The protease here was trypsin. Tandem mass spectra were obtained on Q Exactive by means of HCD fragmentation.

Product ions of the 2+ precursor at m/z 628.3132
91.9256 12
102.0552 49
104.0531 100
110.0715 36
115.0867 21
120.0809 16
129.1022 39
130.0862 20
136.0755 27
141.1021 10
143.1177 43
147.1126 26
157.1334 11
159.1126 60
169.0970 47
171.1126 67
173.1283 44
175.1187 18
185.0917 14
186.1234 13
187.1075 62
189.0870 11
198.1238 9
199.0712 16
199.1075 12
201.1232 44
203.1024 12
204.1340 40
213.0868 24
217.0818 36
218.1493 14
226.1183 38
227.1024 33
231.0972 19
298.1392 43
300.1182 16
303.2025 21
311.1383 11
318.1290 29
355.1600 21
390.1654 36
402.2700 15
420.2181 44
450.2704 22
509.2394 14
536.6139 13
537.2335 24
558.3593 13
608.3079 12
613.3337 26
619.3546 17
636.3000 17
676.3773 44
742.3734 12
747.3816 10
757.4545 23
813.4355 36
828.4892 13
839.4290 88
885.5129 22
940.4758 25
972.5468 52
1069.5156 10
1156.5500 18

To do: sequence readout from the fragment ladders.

The uncharged mass of the precursor at m/z 628.3132 (2+) is 1254.612 Da.

y series, C-terminal residue first, counted from water plus a proton (19.018):
y1 147.1126: +128.0948 = K
y2 204.1340: +57.0214 = G
y3 303.2025: +99.0685 = V
y4 450.2704: +147.0679 = F
y5 613.3337: +163.0633 = Y
y6 742.3734: +129.0397 = E
y7 839.4290: +97.0556 = P
y8 940.4758: +101.0468 = T
y9 1069.5156: +129.0398 = E
y10 1156.5500: +87.0344 = S
From the end of the y ladder to the whole peptide (MH+): 99.07 = V

Match: VSETPEYFVGK, calculated mass 1254.613 Da.

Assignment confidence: 99%
Peak identities:
102.0552 Imm-E
120.0809 Imm-F
129.1022 y1-H2O
130.0862 y1-NH3
136.0755 Imm-Y
147.1126 y1
159.1126 a2
169.0970 b2-H2O
186.1234 y2-H2O
187.1075 b2
204.1340 y2
298.1392 b3-H2O
300.1182 internal SET-H2O
303.2025 y3
318.1290 internal SET
390.1654 internal PEY
420.2181 y7++
450.2704 y4
537.2335 internal PEYF
613.3337 y5
636.3000 internal PEYFV
742.3734 y6
839.4290 y7
940.4758 y8
1069.5156 y9
1156.5500 y10